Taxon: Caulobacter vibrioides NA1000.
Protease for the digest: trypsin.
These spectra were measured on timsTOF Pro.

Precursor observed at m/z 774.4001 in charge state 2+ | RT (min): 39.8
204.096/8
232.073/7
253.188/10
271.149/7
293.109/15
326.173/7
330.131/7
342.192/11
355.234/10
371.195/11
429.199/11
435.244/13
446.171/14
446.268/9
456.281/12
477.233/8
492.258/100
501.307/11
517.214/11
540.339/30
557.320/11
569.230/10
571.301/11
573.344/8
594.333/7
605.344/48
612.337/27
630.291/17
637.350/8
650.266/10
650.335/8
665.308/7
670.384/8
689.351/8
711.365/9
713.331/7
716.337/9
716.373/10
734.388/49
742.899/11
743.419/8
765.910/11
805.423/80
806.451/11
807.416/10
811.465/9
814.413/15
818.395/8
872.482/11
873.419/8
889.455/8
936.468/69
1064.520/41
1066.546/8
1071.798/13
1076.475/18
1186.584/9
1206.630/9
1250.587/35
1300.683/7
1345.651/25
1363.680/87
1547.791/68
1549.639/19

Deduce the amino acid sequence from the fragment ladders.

The precursor ion (m/z 774.4001, charge 2+) has a neutral mass of 1546.786 Da.

y series from the C-terminal end, starting value H2O + H+ (19.018):
y? 435.244: +416.226 = residues left unassigned
y? 492.258: +57.014 = G
y? 605.344: +113.086 = L/I
y? 734.388: +129.044 = E
y? 805.423: +71.035 = A
y? 936.468: +131.045 = M
y? 1064.520: +128.052 = Q
y? 1250.587: +186.067 = a gap that fits W, or A + D, or E + G (order open)
y? 1363.680: +113.093 = L/I
Step from the final y ion to the whole peptide (MH+): 184.11 = a gap that fits A + L/I (order open)

b series, N-terminal residue first, counted from a proton (1.007):
b? 355.234: +354.227 = residues left unassigned
b? 612.337: +257.103 = a gap that fits A + W, or C(+57.02) + P, or E + Q (order open)
b? 814.413: +202.076 = a gap that fits A + M, or D + S, or T + T (order open)

Joining the ladders at b 355.234 and y 1250.587: 57.02 = G
Joining the ladders at b 355.234 and y 1064.520: 129.05 = E

These steps get as far as [184.11]LGEQMAELG[416.226], leaving the gaps open. L stands for leucine or isoleucine, which have the same mass.

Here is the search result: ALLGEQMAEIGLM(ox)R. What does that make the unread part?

The gap of 184.11 is AL, calculated 184.121.
The gap of 416.226 is LM(ox)R, calculated 416.221.
The whole peptide comes to 1546.785 Da, against 1546.786 measured.

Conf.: 99%
What each peak is: y4 = 492.258 | y12 = 1363.680 | y7 = 805.423 | y8 = 936.468 | precursor = 1547.791 | y6 = 734.388 | y5 = 605.344 | y9 = 1064.520 | y11 = 1250.587 | b6 = 612.337 | y12-H2O = 1345.651 | b8 = 814.413 | internal GEQM = 446.171 | y3 = 435.244 | internal AEIG = 371.195 | y6-H2O = 716.373 | b4 = 355.234 | y11-CH4SO = 1186.584 | y6-CH4SO = 670.384 | b6-H2O = 594.333